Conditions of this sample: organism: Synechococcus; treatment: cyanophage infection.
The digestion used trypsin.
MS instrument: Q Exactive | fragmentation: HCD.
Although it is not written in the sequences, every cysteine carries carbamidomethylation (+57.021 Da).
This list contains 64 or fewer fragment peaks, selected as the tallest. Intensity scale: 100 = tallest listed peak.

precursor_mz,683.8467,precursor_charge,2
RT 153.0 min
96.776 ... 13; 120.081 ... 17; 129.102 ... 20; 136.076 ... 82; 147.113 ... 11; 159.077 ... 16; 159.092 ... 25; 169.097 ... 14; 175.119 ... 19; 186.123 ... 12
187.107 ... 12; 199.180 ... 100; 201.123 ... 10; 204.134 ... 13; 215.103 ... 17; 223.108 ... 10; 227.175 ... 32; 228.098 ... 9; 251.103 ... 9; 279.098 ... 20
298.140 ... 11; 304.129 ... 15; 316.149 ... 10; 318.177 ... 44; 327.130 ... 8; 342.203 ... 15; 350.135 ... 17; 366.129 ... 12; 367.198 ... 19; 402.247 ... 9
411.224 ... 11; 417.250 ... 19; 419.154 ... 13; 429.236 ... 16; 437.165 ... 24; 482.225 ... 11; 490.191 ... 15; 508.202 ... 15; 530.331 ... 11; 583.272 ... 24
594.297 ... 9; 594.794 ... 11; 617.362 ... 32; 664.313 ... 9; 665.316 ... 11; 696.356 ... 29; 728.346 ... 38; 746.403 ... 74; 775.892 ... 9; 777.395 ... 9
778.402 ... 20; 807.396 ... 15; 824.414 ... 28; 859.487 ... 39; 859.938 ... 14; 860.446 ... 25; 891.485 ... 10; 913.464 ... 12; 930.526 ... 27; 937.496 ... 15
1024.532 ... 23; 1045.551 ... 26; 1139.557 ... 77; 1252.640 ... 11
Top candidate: unassigned
Neutral mass: 1365.679 Da